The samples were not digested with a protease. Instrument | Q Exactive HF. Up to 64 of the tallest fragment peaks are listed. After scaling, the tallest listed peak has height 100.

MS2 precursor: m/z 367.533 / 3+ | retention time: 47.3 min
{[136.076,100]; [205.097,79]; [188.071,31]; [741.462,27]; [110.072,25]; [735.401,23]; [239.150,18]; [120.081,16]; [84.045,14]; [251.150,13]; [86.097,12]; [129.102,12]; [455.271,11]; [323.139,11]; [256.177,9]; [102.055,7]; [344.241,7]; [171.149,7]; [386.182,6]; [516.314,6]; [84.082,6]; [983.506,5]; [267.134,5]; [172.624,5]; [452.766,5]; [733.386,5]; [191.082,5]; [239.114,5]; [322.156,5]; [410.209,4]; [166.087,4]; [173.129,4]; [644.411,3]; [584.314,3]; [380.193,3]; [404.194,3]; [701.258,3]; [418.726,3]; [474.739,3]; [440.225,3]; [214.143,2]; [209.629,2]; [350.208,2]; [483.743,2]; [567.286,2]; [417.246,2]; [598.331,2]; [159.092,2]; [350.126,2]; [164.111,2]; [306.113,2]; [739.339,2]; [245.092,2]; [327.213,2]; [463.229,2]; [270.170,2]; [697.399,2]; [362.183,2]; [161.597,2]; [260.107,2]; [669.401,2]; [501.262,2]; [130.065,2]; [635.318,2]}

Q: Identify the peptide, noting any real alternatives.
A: VRAQELHTF
Estimated confidence: very high, 99%

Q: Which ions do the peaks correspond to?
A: 84.045 -> E-H2O immonium, 86.097 -> L/I immonium, 102.055 -> E immonium, 110.072 -> H immonium, 120.081 -> b2-NH3 2+, 164.111 -> b3 2+, 166.087 -> y1, 239.150 -> b2-NH3, 256.177 -> b2, 267.134 -> y2, 327.213 -> b3, 362.183 -> internal ELH-H2O, 380.193 -> internal ELH, 386.182 -> y3-H2O, 404.194 -> y3, 455.271 -> b4, 501.262 -> y8 2+, 567.286 -> b5-NH3, 584.314 -> b5, 669.401 -> a6, 697.399 -> b6, 983.506 -> y8-H2O
Further peaks fit a co-eluting peptide: VVYPKVIER [z=3] - 417.246 -> y3, 516.314 -> y4, 644.411 -> y5, 741.462 -> y6